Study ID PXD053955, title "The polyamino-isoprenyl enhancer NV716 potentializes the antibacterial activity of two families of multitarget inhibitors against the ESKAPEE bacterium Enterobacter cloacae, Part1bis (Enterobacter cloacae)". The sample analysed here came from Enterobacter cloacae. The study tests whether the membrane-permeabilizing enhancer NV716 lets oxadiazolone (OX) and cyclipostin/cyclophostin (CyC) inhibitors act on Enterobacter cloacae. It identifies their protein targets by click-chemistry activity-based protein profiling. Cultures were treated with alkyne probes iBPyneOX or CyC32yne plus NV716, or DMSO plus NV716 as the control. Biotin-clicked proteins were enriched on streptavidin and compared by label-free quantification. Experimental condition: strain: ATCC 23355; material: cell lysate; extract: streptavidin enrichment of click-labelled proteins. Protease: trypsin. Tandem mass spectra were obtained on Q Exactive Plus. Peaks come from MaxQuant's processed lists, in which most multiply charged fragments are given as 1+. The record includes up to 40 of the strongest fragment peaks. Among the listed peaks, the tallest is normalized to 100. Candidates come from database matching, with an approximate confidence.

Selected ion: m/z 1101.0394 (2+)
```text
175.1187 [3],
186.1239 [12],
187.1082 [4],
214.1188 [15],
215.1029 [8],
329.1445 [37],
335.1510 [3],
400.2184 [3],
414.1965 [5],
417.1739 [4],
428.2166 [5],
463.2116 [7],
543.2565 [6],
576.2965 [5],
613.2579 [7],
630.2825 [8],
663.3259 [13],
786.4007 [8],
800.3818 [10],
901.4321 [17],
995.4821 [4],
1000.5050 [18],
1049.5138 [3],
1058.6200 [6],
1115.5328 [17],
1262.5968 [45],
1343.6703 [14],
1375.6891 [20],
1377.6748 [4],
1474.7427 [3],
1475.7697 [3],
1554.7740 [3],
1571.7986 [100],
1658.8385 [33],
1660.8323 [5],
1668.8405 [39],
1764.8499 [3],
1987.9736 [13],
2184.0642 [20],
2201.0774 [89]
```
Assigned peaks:
ion	m/z
y1 +R	175.1187
y2 +C[Carbamidomethyl]	335.1510
y3 +Q	463.2116
y4 +L	576.2965
y5 +S	663.3259
y6 +H	800.3818
y7 +T	901.4321
y8 +V	1000.5050
y9 +D	1115.5328
y10 +F	1262.5968
y11 +I	1375.6891
y12 +V	1474.7427
y13 +P	1571.7986
y13++	786.4007
y14 +S	1658.8385
y17 +SNQ	1987.9736
b2 +NV	214.1188
b5 +SNQ	543.2565
b6 +S	630.2825
y13-NH3	1554.7740
b6-NH3	613.2579
a2	186.1239
prec	2201.0774
internal VS	187.1082
internal DV	215.1029
internal SNQS	417.1739
Top hit: NVSNQSPVIFDVTHSLQC[Carbamidomethyl]R, very high
Calculated mass: 2200.0695 Da; Explained intensity: 76%; Cleavages seen: 15 of 18; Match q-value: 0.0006; Protein's organism: Enterobacter cloacae; Measured neutral mass: 2200.064 Da; Residues whose order the peaks leave open: N1-V2, S3-Q5